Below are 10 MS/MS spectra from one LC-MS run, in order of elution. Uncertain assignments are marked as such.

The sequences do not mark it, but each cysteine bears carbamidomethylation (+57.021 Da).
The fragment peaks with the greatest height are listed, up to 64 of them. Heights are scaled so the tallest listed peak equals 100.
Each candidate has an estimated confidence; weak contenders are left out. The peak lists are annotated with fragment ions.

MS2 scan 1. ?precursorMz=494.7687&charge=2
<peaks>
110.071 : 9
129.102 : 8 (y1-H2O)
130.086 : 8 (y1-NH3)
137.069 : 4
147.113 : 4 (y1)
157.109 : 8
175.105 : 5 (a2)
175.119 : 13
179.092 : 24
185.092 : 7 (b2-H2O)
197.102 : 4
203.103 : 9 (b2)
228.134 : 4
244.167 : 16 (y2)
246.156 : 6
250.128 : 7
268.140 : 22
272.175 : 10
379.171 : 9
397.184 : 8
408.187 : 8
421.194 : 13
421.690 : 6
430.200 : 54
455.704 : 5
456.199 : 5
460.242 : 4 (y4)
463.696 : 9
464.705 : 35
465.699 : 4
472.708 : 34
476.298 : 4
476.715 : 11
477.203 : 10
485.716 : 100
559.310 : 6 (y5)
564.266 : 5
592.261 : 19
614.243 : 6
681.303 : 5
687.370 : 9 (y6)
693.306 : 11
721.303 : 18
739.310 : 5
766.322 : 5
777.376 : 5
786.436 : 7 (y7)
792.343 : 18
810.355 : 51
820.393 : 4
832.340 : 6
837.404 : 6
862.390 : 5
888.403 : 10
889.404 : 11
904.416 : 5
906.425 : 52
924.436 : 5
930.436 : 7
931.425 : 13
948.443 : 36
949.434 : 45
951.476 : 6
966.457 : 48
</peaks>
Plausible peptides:
#1 TTVQVSEPK | 0.90
PTMs: none
Intensity explained: 9%
Species: Homo sapiens

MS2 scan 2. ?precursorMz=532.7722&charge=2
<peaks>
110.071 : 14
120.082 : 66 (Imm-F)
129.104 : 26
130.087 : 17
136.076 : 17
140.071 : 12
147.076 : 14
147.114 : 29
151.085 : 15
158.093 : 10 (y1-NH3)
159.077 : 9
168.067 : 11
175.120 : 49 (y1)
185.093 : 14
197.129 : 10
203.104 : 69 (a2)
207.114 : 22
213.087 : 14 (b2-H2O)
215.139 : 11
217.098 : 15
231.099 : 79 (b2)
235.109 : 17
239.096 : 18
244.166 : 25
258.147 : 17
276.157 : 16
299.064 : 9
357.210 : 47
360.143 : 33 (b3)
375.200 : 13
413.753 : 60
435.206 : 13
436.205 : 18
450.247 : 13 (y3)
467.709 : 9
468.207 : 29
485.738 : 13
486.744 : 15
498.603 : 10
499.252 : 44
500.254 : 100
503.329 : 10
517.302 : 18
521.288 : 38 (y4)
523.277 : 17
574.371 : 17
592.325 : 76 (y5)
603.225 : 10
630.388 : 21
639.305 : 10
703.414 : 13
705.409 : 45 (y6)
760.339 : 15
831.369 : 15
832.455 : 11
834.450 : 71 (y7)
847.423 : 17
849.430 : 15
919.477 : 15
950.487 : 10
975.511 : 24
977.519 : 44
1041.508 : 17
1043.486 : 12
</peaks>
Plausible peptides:
#1 TEEIAAFQR | 0.99
PTMs: none
Intensity explained: 36%
Species: Homo sapiens

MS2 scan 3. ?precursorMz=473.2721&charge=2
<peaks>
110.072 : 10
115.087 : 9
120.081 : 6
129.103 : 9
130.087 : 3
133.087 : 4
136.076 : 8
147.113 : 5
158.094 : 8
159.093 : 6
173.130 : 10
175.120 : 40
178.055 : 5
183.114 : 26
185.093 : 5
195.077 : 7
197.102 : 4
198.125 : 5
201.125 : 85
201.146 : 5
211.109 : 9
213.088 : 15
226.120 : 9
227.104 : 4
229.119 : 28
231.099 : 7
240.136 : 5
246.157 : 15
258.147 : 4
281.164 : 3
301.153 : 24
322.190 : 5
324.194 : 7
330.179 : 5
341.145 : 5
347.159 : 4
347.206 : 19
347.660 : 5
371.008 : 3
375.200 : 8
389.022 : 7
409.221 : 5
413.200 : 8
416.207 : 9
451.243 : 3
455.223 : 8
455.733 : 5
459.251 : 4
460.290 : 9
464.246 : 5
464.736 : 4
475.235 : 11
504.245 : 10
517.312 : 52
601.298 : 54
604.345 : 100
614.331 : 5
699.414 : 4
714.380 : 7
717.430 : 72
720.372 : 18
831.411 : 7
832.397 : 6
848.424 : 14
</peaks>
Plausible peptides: unidentified

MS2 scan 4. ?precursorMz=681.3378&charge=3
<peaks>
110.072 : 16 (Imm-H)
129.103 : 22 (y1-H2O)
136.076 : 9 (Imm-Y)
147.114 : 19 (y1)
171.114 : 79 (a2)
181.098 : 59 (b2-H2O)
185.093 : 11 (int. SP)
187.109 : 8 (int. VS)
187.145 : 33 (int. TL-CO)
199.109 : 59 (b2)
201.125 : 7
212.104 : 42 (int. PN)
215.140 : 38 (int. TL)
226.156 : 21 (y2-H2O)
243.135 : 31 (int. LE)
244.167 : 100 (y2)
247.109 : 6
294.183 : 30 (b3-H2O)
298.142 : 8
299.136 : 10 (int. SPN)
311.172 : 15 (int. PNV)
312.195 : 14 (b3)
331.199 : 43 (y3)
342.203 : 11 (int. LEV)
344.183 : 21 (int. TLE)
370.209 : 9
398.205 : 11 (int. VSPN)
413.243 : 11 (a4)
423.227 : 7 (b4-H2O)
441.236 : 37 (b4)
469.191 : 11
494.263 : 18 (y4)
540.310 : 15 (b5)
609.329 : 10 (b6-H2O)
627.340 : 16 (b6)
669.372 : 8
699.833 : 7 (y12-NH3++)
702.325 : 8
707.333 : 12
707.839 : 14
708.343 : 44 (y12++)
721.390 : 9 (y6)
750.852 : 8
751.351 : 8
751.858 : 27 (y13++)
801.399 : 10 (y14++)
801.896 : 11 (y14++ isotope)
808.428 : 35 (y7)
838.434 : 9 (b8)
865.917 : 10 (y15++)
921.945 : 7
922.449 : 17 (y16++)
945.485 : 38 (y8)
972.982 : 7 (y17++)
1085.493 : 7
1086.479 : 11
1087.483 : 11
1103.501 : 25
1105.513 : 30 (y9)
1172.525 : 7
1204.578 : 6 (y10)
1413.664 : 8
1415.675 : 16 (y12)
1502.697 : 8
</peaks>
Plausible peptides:
#1 PTLEVSPNVCHSNIYSPK | 0.90
PTMs: only the fixed ones
Intensity explained: 86%

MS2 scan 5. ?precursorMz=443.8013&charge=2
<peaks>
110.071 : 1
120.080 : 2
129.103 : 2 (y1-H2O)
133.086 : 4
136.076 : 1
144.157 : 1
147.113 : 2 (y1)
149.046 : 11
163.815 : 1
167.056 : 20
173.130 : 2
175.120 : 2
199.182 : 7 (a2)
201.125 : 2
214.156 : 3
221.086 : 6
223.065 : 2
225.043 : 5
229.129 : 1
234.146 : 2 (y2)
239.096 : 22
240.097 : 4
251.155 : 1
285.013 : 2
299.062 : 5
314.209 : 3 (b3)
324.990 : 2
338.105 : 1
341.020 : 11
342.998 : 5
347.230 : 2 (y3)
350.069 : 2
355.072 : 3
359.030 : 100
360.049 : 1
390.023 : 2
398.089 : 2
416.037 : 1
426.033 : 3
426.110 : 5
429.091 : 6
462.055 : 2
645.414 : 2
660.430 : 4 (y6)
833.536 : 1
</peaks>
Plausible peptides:
#1 LLSILLSK | 0.35
#2 ILSILLSK | 0.35
#3 something unlisted | 0.30

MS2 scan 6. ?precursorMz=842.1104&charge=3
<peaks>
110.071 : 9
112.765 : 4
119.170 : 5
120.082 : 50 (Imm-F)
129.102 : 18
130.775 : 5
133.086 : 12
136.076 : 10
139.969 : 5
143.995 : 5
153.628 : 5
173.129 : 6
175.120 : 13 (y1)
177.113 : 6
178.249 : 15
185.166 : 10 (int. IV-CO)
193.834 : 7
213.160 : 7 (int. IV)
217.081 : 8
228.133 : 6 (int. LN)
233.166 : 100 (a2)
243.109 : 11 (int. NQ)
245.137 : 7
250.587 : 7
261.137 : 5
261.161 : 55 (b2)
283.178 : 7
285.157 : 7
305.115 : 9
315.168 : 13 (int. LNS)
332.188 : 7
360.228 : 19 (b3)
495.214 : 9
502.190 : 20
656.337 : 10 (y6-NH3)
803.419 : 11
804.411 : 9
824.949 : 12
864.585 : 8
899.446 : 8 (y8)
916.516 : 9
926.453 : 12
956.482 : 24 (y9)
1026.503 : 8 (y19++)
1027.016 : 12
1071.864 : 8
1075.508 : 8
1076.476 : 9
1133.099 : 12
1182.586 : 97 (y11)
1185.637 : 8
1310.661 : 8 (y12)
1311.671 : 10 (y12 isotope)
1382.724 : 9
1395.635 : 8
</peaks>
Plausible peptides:
#1 FIVLNSLNQNAKPEGPEQAELGR | 0.90
PTMs: none
Intensity explained: 58%
Species: Homo sapiens

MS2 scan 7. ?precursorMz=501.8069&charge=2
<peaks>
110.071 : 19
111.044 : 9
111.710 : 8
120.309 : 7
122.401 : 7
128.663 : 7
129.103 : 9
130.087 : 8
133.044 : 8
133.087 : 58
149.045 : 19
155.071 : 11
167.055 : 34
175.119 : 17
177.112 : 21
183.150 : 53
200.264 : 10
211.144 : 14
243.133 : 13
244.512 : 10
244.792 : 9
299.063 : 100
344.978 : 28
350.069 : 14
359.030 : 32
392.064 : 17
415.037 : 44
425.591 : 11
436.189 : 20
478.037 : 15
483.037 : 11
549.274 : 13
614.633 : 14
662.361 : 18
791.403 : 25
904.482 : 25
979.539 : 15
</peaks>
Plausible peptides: unassigned

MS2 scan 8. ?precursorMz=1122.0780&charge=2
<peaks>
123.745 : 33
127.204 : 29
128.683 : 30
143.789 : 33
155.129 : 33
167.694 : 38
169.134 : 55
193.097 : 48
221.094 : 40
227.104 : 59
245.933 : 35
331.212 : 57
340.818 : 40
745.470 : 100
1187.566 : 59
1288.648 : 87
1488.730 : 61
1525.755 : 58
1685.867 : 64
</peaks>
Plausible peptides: no confident match

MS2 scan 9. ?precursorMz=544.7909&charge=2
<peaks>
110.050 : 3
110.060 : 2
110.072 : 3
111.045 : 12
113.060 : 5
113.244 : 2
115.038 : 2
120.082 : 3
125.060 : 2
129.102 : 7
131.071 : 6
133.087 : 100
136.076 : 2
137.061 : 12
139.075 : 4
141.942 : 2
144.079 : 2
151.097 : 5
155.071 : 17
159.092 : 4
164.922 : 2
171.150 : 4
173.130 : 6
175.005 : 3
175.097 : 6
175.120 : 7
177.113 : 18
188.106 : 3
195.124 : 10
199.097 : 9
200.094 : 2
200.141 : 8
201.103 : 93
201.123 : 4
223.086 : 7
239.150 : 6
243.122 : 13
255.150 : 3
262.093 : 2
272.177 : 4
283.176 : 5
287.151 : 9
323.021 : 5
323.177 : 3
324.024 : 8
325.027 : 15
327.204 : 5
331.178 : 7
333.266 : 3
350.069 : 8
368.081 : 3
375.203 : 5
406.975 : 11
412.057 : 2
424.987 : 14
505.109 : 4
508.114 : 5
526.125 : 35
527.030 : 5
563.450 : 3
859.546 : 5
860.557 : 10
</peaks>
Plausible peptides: no confident match

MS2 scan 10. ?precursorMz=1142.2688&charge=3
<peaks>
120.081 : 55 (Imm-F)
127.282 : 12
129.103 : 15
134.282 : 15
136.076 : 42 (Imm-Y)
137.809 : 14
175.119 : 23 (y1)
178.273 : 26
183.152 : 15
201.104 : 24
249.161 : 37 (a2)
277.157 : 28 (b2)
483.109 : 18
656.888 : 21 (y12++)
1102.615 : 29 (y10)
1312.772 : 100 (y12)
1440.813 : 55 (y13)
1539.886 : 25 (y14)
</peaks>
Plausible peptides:
#1 YLLGNNSSEDSFLFANIVQPLAETGLQLSKR | 0.60
#2 something unlisted | 0.40

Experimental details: Sampled organism(s): Homo sapiens. The sample: material: BCL6 immunocomplex gel band; extract: BCL6 immunoprecipitation, in-gel trypsin digest; treatment: bait: BCL6. enzyme=trypsin. The peptide ions were fragmented by HCD; the mass spectrometer was Orbitrap Fusion Lumos.